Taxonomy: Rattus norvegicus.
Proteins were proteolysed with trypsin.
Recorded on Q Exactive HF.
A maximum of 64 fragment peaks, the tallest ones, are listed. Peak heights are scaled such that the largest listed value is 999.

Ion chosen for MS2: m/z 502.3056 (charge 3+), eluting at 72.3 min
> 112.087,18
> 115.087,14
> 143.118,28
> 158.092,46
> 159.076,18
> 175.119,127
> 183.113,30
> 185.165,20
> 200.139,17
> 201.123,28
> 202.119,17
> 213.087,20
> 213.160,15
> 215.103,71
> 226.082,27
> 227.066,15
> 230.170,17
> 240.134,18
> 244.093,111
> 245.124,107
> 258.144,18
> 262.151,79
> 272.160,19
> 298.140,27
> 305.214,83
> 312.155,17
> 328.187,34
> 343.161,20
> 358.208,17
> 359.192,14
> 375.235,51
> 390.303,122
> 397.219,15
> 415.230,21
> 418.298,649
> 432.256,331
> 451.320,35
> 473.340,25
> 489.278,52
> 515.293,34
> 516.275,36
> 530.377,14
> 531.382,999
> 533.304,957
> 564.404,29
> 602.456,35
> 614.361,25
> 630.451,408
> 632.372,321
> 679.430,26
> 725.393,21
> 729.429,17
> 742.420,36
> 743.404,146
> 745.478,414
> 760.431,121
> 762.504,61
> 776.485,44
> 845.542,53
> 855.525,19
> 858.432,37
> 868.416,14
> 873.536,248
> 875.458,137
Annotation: 175.119 y1 +R, 262.151 y2 +S, 375.235 y3 +I, 432.256 y4 +G, 533.304 y5 +T, 632.372 y6 +V, 760.431 y7 +Q, 875.458 y8 +D, 418.298 b1 +(tmtpro)-I, 531.382 b2 +L, 630.451 b3 +V, 745.478 b4 +D, 873.536 b5 +Q, 158.092 y1-NH3, 245.124 y2-NH3, 358.208 y3-NH3, 415.230 y4-NH3, 515.293 y5-H2O, 516.275 y5-NH3, 614.361 y6-H2O, 742.420 y7-H2O, 743.404 y7-NH3, 858.432 y8-NH3, 855.525 b5-H2O, 390.303 a1, 602.456 a3, 845.542 a5, 159.076 int(TG), 183.113 int(VT-H2O), 185.165 int(LV-CO), 201.123 int(VT), 213.160 int(LV), 215.103 int(VD), 240.134 int(VTG-H2O), 244.093 int(DQ), 258.144 int(VTG), 272.160 int(TGI), 328.187 int(LVD), 343.161 int(VDQ), 359.192 int(TGIS), 112.087 immonium R-NH3, 305.214 intact tag
Top hit: (tmtpro)-ILVDQVTGISR
Est. probability: 99%
PTMs: a TMTpro tag on the N-terminus
Elemental formula: C60[13C]7H118N16[15N]2O20
Monoisotopic mass: 1503.8945 Da
Bond coverage: 10 of 10
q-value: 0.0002